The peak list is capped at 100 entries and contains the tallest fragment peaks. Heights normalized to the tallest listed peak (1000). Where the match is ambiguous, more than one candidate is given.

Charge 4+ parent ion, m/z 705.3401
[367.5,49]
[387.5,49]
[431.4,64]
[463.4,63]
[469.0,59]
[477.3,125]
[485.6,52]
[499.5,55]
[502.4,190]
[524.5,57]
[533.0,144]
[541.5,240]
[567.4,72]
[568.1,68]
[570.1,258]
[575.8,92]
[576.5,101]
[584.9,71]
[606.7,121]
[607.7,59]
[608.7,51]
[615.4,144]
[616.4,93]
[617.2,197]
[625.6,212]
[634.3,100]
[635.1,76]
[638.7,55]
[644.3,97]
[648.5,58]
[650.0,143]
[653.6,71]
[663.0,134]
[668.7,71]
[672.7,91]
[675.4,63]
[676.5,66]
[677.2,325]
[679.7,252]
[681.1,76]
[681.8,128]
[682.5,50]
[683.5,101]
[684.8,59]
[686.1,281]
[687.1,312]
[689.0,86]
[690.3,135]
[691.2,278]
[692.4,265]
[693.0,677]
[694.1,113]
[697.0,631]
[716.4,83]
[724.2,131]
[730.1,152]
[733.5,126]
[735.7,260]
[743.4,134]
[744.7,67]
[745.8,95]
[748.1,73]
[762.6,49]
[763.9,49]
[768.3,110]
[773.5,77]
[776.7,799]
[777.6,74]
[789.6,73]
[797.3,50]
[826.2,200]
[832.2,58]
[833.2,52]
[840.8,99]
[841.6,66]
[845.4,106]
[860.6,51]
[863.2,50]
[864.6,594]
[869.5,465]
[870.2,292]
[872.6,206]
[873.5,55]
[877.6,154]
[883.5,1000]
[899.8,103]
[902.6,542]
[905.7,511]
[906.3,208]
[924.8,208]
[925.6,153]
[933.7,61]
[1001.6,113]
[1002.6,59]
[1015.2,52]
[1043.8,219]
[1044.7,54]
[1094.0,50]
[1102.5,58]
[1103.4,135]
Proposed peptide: NGGGGRPHGYQSVGNIEHEEQIAQQR (99%)
Modifications: none
Formula: C116H180N42O41
Error: +0.8 ppm
Share of listed intensity explained: 44%
Bond coverage: 15 of 25
Protein: V-type proton ATPase subunit a, Golgi isoform (STV1, P37296)
Taxon: Saccharomyces cerevisiae
Stretches of unproven order: G5-H8, S12-G14, N15-E17, A23-R26
Interpreted peaks: 502.4: y4, 615.4: y5 +I, 743.4: y6 +Q, 872.6: y7 +E, 1001.6: y8 +E, 869.5: y15^2, 933.7: y16^2 +Q, 1015.2: y17^2 +Y, 677.2: y17^3, 1043.8: y18^2 +G, 845.4: y22^3, 864.6: y23^3 +G, 883.5: y24^3 +G, 902.6: y25^3 +G, 733.5: b8, 477.3: b10^2 +GY, 541.5: b11^2 +Q, 663.0: b14^2 +SVG, 840.8: b17^2 +NIE, 693.0: b20^3 +HEE, 1102.5: b21^2 +Q, 716.4: b8-17, 634.3: b13^2 or y10^2, 776.7: y13^2 or b16^2, 826.2: y14^2 or y21^3, 873.5: y7 13C, 1002.6: y8 13C

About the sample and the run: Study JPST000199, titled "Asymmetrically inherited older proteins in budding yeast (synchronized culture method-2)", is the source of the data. Biological source: Saccharomyces cerevisiae. The proteins had been digested by trypsin. The data come from LTQ Orbitrap. Fragment masses are of low resolution, good to about 0.5 m/z.